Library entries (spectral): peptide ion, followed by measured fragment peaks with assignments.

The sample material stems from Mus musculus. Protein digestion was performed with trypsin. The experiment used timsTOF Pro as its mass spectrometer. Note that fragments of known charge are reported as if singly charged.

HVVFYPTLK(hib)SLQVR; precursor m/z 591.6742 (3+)
[274.184, 4] = y(2)
[290.198, 4]
[344.194, 4]
[372.205, 5] = b(6)²⁺
[384.203, 4]
[395.239, 4]
[397.243, 4]
[408.751, 4] = y(6)²⁺
[409.235, 6]
[450.702, 5]
[456.251, 4]
[471.293, 5]
[483.276, 14] = b(4)
[515.329, 18] = y(4)
[537.797, 4]
[547.259, 6]
[582.337, 6]
[582.788, 6]
[585.355, 5]
[586.440, 8]
[587.330, 9]
[602.362, 100] = y(5)
[618.340, 21] = a(5)
[620.838, 6] = b(10)-H2O²⁺
[646.334, 79] = b(5)
[670.926, 5]
[691.399, 4]
[705.394, 4]
[711.919, 4]
[713.330, 4]
[715.408, 4]
[739.443, 3]
[743.392, 5] = b(6)
[760.448, 5]
[800.449, 4]
[801.400, 4]
[816.495, 81] = y(6)
[818.436, 5]
[820.498, 6]
[826.423, 20] = b(7)-H2O
[827.427, 25]
[844.442, 15] = b(7)
[846.457, 6]
[907.501, 9]
[913.484, 4]
[929.508, 3]
[929.584, 14] = y(7)
[930.588, 16] = y(7) M+1
[939.506, 4] = b(8)-H2O
[940.511, 9]
[957.518, 11] = b(8)
[973.545, 4]
[974.547, 17]
[1030.629, 12] = y(8)
[1040.626, 6]
[1110.672, 6] = y(9)-NH3
[1112.685, 4]
[1127.667, 4]
[1127.680, 20] = y(9)
[1171.635, 4] = b(9)
[1183.646, 17]
[1755.005, 49]
[1861.114, 6]
[2785.683, 34]
Certainty: 90%